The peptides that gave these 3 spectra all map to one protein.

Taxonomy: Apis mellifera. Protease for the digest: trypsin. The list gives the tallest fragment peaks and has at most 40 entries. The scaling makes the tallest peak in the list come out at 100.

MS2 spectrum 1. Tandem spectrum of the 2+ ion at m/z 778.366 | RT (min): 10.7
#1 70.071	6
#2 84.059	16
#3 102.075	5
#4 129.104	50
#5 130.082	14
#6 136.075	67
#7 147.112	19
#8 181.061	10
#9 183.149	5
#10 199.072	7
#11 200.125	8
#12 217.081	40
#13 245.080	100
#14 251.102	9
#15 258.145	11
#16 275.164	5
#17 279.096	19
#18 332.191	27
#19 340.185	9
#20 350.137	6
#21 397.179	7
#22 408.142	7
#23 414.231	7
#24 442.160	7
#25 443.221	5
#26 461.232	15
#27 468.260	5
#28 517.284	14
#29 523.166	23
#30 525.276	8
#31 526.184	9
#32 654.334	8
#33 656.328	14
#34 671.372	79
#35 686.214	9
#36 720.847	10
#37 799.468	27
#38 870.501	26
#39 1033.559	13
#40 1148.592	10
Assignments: 129.104 = y1-H2O, 130.082 = y1-NH3, 136.075 = imm(Y), 147.112 = y1, 217.081 = a2, 245.080 = b2, 251.102 = int YD-CO, 258.145 = y2-NH3, 275.164 = y2, 279.096 = int YD, 332.191 = y3, 340.185 = int PLE, 350.137 = int DYA, 408.142 = b3, 442.160 = int YDY, 443.221 = y4-H2O, 461.232 = y4, 517.284 = y9(2+), 523.166 = b4, 654.334 = y6-NH3, 656.328 = y11(2+), 671.372 = y6, 686.214 = b5, 720.847 = y12(2+), 799.468 = y7, 870.501 = y8, 1033.559 = y9, 1148.592 = y10
Leading candidate: DEYDYAKPLEGQK - 0.99

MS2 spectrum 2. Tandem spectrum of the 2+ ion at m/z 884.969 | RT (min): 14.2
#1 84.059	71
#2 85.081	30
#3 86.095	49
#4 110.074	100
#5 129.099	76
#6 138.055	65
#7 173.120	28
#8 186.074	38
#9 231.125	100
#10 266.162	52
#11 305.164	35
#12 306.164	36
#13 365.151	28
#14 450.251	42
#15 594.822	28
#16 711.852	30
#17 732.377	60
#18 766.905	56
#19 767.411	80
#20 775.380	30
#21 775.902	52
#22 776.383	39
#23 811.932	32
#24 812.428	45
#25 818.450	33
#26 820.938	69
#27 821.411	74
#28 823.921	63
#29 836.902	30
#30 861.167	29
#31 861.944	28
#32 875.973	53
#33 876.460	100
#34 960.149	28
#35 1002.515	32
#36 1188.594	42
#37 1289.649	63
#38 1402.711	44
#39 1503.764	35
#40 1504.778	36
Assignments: 86.095 = imm(L/I), 110.074 = imm(H), 266.162 = b2, 306.164 = y3, 594.822 = y11(2+), 732.377 = b13(2+), 766.905 = b14-H2O(2+), 767.411 = b6, 775.380 = y8, 775.902 = b14(2+), 811.932 = y15-H2O(2+), 812.428 = y15-NH3(2+), 820.938 = y15(2+), 821.411 = b7-NH3, 823.921 = b15-NH3(2+), 875.973 = p-H2O(2+), 876.460 = p-NH3(2+), 1002.515 = y10, 1188.594 = y11, 1289.649 = y12, 1402.711 = y13, 1503.764 = y14, 1504.778 = y14 iso1
Leading candidate: KHTLTWARPDGSISIS - 0.99

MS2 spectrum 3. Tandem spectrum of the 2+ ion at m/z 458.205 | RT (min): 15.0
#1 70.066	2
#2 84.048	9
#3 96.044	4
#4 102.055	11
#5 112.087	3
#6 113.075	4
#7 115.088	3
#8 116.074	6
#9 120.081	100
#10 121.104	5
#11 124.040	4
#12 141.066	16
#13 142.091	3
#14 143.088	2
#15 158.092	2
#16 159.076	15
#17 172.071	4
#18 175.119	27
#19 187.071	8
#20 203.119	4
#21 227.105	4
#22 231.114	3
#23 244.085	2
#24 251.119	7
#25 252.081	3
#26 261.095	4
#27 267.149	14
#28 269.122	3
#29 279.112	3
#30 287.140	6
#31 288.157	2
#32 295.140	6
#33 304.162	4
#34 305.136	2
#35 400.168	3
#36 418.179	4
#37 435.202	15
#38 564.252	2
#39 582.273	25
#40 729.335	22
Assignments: 102.055 = imm(E), 112.087 = imm(R-NH3), 120.081 = imm(F), 158.092 = y1-NH3, 159.076 = a2, 175.119 = y1, 187.071 = b2, 251.119 = int FM-CO, 261.095 = int ME, 267.149 = int FF-CO, 279.112 = int FM, 295.140 = int FF, 304.162 = y2, 418.179 = y3-NH3, 435.202 = y3, 564.252 = y4-H2O, 582.273 = y4, 729.335 = y5
Leading candidate: GEFFMER - 0.99

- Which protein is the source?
  Succinate dehydrogenase [ubiquinone] flavoprotein subunit, mitochondrial (408734, A0A7M7M0E1).

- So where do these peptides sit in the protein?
  GEFFMER (322-328), DEYDYAKPLEGQK (602-614), KHTLTWARPDGSISIS (624-639).

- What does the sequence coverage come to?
  The sequence coverage is 36 of 663 residues, equal to 5%.